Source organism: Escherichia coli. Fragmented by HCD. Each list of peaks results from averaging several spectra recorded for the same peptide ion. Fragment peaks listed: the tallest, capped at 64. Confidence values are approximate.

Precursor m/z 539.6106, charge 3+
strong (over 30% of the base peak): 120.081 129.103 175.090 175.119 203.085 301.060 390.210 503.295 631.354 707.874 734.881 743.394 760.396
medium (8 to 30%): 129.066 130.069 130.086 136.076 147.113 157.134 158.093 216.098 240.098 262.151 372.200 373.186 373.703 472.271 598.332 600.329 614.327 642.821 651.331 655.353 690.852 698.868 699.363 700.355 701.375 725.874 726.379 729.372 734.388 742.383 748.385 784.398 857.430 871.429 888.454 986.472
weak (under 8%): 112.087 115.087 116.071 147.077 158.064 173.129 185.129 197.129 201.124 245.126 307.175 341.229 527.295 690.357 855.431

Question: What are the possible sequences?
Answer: MALRQEQEQLQSR
How sure: confident, 99%
Runners-up: none close

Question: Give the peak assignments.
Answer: 175.119 is y1 | 262.151 is y2 | 390.210 is y3 | 503.295 is y4 | 631.354 is y5 | 760.396 is y6 | 888.454 is y7 | 651.331 is y10^2+ | 707.874 is y11^2+ | 743.394 is y12^2+ | 203.085 is b2 | 472.271 is b4 | 600.329 is b5 | 729.372 is b6 | 857.430 is b7 | 986.472 is b8 | 158.093 is y1-NH3 | 245.126 is y2-NH3 | 372.200 is y3-H2O | 373.186 is y3-NH3 | 307.175 is y5-H2O^2+ | 742.383 is y6-H2O | 871.429 is y7-NH3 | 642.821 is y10-NH3^2+ | 698.868 is y11-H2O^2+ | 699.363 is y11-NH3^2+ | 734.388 is y12-H2O^2+ | 734.881 is y12-NH3^2+ | 175.090 is a2 | 701.375 is a6 | 157.134 is internal AL-CO | 185.129 is internal AL | 216.098 is internal QS | 341.229 is internal ALR | 527.295 is internal LRQE | 112.087 is Imm-R-NH3

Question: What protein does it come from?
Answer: Chromosome partition protein MukB (mukB, P22523), residues 581 to 593.

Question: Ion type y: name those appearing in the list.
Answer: y1, y2, y3, y4, y5, y6, y7, y10, y11 and y12.

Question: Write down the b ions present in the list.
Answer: b2, b4, b5, b6, b7 and b8.

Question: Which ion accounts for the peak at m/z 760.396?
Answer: The identity of the m/z 760.396 peak is y6: the last 6 residues (EQLQSR), charge 1+.